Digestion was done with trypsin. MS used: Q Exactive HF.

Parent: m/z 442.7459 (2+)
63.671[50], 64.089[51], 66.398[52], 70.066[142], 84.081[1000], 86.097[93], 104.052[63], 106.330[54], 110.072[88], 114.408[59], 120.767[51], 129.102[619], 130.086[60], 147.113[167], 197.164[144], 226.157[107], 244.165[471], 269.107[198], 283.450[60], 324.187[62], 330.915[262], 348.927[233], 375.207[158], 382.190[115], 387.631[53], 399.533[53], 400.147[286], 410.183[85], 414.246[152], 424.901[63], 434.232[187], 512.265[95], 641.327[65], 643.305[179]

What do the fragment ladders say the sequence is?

Precursor (2+) at m/z 442.7459: neutral mass 883.477 Da.

From the C-terminus, the y series, with water plus one proton (19.018) as its origin:
y1 147.113: +128.095 = K
y2 244.165: +97.052 = P
y3 375.207: +131.042 = M
y4 512.265: +137.058 = H
y5 643.305: +131.040 = M
Remainder from the last y ion to MH+: 241.18 = possibly K + L/I

What the steps support is [241.18 Da]MHMPK; they leave the rest open.

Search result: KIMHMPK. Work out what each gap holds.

241.18 = KI (calculated 241.179)
The whole peptide comes to 883.477 Da, against 883.477 measured.

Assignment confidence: 99%
Labelled peaks:
y1: 147.113
y2: 244.165
y3: 375.207
y4: 512.265
y5: 643.305
b5: 641.327
y1-18: 129.102
y1-17: 130.086
y2-18: 226.157
precursor-17(2+): 434.232
internal IMH: 382.190
internal MHM: 400.147
imm. P: 70.066
imm. K-17: 84.081
imm. L/I: 86.097
imm. M: 104.052
imm. H: 110.072